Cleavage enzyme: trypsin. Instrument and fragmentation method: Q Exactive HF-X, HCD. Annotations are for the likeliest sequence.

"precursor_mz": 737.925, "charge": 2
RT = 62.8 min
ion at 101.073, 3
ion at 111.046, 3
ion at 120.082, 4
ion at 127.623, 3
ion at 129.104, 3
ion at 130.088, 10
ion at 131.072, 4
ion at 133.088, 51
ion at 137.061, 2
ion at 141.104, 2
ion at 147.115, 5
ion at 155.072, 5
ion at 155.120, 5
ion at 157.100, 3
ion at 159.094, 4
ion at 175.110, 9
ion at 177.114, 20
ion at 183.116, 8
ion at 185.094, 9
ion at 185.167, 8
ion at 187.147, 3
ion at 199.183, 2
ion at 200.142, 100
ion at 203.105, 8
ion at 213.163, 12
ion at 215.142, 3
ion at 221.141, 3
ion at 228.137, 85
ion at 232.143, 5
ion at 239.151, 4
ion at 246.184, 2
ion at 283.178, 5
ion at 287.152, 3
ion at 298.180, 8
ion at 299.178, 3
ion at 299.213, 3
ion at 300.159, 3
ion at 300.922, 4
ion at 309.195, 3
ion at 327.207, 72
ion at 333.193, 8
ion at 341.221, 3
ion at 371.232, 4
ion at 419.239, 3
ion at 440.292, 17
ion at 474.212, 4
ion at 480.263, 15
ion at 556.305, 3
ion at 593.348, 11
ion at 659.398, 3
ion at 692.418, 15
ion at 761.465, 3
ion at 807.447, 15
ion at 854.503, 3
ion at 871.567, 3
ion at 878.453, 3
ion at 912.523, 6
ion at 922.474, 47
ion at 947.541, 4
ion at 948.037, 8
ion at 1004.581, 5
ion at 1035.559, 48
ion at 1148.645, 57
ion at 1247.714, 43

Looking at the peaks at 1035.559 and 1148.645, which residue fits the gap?
The separation is 113.086, consistent with leucine or isoleucine (L/I) at residue mass 113.084.

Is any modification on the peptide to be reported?
Modifications to report: none.

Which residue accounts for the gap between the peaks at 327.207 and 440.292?
Gap 113.085: leucine or isoleucine (L/I), residue mass 113.084.

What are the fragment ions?
| m/z | ion |
|---|---|
| 232.143 | y2 |
| 333.193 | y3 |
| 480.263 | y4 |
| 593.348 | y5 |
| 692.418 | y6 |
| 807.447 | y7 |
| 922.474 | y8 |
| 1035.559 | y9 |
| 1148.645 | y10 |
| 1247.714 | y11 |
| 228.137 | b2 |
| 327.207 | b3 |
| 440.292 | b4 |
| 309.195 | b3-H2O |
| 200.142 | a2 |
| 299.213 | a3 |
| 185.167 | internal-IV-CO |
| 213.163 | internal-IV |
| 120.082 | Imm-F |

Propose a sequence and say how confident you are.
{"NIVLIDDVLFTGR": 0.99}

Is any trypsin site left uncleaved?
Count: 0.

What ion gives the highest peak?
mz=200.142; ion=a2; description=the first 2 residues (NI), charge 1+, minus CO

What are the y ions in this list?
y2, y3, y4, y5, y6, y7, y8, y9, y10 and y11.